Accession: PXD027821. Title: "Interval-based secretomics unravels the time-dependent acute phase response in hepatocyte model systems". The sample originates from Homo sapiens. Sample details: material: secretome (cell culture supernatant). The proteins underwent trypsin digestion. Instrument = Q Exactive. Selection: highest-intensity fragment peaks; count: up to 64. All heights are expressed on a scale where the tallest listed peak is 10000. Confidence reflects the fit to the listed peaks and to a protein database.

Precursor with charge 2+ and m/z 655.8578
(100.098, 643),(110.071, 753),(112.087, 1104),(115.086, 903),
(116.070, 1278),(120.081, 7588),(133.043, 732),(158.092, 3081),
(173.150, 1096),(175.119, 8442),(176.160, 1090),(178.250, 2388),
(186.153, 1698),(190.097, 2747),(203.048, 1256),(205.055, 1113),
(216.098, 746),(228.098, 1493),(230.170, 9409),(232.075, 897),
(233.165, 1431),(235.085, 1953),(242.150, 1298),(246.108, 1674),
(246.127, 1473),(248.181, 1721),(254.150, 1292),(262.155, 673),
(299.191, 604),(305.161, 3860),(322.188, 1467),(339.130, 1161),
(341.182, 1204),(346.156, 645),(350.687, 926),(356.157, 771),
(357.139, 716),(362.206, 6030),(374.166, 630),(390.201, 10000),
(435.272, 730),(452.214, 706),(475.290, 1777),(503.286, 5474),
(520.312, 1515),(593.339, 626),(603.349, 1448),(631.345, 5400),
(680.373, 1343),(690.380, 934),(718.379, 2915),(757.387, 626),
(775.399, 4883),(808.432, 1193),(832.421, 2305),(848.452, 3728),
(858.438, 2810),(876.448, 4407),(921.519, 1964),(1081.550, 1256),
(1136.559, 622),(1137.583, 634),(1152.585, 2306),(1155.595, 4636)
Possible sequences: {"[+229.1629]-C[+57.0215]LQSGTLFR": 0.99}
Elemental formula: C54[13C]4H96N15[15N]O16S
Protein match: Calpain-1 catalytic subunit (CAPN1, P07384)
Protein positions: 49-57
Species: Homo sapiens
Measured neutral mass: 1309.701 Da
Order taken from the database: none
Peak assignments: 112.09 immonium R-NH3, 120.08 immonium F, 133.04 immonium C(cam), 158.09 y1-NH3, 175.12 y1, 216.10 internal QS, 228.10 internal SGT-H2O, 230.17 tag ion, 242.15 internal LQ, 246.11 internal SGT, 305.16 y2-NH3, 322.19 y2, 362.21 a1, 374.17 internal QSGT, 390.20 b1, 435.27 y3, 475.29 a2, 503.29 b2, 593.34 y5, 603.35 a3, 631.35 b3, 680.37 y6, 690.38 a4, 718.38 b4, 757.39 b5-H2O, 775.40 b5, 808.43 y7, 848.45 a6, 858.44 b6-H2O, 876.45 b6, 921.52 y8